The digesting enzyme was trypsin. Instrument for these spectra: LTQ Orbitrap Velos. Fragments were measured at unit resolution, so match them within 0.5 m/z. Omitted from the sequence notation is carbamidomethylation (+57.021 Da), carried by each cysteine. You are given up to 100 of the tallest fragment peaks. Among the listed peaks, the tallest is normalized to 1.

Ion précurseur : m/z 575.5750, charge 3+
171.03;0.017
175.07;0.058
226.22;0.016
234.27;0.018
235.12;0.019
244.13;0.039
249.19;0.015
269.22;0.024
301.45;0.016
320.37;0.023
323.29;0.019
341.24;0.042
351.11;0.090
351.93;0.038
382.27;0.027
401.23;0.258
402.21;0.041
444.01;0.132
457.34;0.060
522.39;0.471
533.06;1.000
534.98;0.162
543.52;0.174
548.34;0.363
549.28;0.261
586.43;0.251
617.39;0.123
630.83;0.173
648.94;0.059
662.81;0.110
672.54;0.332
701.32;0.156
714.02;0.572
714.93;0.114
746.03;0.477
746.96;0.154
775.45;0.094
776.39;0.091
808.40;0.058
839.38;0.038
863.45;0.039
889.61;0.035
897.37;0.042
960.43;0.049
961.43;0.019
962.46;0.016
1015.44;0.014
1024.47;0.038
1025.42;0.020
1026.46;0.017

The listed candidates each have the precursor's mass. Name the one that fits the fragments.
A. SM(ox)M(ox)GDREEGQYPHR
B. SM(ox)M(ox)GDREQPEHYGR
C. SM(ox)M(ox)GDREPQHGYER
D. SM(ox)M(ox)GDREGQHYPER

D (SM(ox)M(ox)GDREGQHYPER).

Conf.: 0.99
Ion assignments: 175.07 y1, 351.11 y5^2, 382.27 b3, 401.23 y3, 402.21 y3 M+1, 444.01 y7^2, 586.43 y9^2, 662.81 b11^2, 672.54 y11^2, 701.32 y5, 746.03 y12^2, 839.38 b7, 1015.44 y8, 1024.47 b9, 1025.42 b9 M+1